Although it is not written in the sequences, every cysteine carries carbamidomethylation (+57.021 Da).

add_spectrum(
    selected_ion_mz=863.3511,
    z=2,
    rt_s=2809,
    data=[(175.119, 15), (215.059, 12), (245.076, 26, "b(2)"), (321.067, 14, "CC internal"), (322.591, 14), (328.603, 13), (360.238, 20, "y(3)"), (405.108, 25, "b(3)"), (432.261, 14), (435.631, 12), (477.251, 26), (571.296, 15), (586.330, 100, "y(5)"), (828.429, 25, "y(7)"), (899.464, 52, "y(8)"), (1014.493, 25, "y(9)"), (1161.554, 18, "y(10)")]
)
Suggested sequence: DECCFDANQPEGRK
ID confidence: near certain, 99%
Runners-up: n/a
Modifications: only the fixed ones; Elemental formula: C68H104N22O27S2; Calculated mass: 1724.6883 Da; Precursor error: -0.4 ppm; Share of listed intensity explained: 72%; Backbone bonds with an ion: 8 of 13; Species: Homo sapiens; Order taken from the database: D1-E2, N8-Q9, P10-E11, G12-K14

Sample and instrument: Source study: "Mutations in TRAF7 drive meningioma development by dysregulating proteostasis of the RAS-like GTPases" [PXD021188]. The sample under study is from Homo sapiens. The study asks how loss of the E3 ubiquitin ligase TRAF7, mutated in meningioma, rewires the proteome of primary meningeal cells. These shotgun proteome runs likely compare TRAF7 knockdown (shTRAF7) with GFP control knockdown (shGFP), in triplicate. Sample details: material: primary meningeal cells; extract: tryptic digest, total proteome. Protease used: trypsin. Analysis was carried out on Q Exactive HF.